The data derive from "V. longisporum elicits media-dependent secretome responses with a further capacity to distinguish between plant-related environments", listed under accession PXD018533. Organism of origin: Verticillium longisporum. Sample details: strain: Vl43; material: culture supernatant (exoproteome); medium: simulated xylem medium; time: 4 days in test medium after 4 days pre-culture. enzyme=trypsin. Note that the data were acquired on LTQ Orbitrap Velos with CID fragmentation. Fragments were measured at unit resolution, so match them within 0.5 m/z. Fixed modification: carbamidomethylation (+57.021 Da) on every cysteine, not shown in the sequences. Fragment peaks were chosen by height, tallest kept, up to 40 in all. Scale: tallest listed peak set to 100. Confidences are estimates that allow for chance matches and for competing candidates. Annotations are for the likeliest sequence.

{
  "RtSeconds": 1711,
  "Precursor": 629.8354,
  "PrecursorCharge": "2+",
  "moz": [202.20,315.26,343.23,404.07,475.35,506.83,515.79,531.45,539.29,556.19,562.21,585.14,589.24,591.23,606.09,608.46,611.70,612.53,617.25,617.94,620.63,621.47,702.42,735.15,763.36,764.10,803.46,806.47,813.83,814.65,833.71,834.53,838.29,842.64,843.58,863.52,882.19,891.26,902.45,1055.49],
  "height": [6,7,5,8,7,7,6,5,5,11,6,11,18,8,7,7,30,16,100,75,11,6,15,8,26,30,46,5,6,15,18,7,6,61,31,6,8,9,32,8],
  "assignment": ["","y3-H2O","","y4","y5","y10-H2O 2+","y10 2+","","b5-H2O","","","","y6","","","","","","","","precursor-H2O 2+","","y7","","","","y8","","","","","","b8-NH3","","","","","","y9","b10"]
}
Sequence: LN[Deamidated]QVTLNAAEGK
ID confidence: 0.90
Also possible: LNQ[Deamidated]VTLNAAEGK (0.10)
Localization is not certain.
Modified residues: deamidation on N2; Calculated monoisotopic mass: 1257.6565 Da; Backbone bonds with an ion: 8 of 11; Observed mass: 1257.656 Da; Residues the ladder does not order: L1-N2, A9-E10, G11-K12